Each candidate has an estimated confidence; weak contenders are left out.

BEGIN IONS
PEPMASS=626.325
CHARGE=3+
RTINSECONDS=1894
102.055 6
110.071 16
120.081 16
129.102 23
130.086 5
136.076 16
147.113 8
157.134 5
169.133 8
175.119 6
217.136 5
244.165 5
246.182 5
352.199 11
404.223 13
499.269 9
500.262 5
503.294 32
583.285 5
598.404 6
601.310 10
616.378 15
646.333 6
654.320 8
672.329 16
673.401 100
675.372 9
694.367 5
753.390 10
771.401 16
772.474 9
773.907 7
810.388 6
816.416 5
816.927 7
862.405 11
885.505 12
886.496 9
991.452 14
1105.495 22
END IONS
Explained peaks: y1 175.119 | y3 404.223 | y4 503.294 | y5 616.378 | y6 673.401 | y7 772.474 | y8 886.496 | b3 352.199 | b4 499.269 | b5 646.333 | b7 862.405 | b8 991.452 | b9 1105.495 | imm(E) 102.055 | imm(H) 110.071 | imm(F) 120.081
Possible sequences:
1. TIHFFTDENVGLVQTR (confidence 0.99)
Modifications: none; Chemical formula: C84H129N23O26; Theoretical neutral mass: 1875.9479 Da; Bond coverage: 11 of 15; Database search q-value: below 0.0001; Species: Akkermansia muciniphila; Residues the ladder does not order: T1-H3, T6-D7, Q14-T15

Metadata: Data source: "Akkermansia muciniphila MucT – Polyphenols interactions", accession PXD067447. Sample species: Akkermansia muciniphila ATCC BAA-835. Cleavage enzyme: trypsin. Mass spectrometer: Orbitrap Exploris 480. Fragmentation method: HCD.